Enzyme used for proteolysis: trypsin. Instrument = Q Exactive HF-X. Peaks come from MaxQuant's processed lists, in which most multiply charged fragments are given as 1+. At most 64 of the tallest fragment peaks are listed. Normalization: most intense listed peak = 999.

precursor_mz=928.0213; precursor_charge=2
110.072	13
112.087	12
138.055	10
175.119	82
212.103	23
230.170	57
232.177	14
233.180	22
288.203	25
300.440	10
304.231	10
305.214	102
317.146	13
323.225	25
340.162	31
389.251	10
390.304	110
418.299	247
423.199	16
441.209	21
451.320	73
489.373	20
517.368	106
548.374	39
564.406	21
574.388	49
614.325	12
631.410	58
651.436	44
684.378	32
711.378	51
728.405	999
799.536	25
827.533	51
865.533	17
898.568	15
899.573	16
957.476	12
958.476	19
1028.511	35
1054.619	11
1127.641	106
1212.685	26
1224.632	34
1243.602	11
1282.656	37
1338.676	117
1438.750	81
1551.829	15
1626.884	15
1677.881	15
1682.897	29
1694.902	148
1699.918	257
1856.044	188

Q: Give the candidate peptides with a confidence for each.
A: {"(tmtpro)-LVGGPVAGGDPNQTIR": 0.99}

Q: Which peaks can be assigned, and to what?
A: 112.087 (immonium R-NH3) | 175.119 (y1) | 212.103 (int. PN) | 288.203 (y2) | 305.214 (cleaved tag) | 340.162 (int. PNQ) | 389.251 (y3) | 390.304 (a1) | 418.299 (b1) | 441.209 (int. PNQT) | 489.373 (a2) | 517.368 (b2) | 574.388 (b3) | 614.325 (y5-NH3) | 631.410 (b4) | 711.378 (y6-NH3) | 728.405 (y6) | 799.536 (a6) | 827.533 (b6) | 898.568 (b7) | 899.573 (b7 iso1) | 957.476 (y9) | 1028.511 (y10) | 1127.641 (b10) | 1224.632 (y12) | 1338.676 (y14)

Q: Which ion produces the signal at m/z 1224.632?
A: The signal at m/z 1224.632 corresponds to y12, namely the last 12 residues (PVAGGDPNQTIR), charge 1+.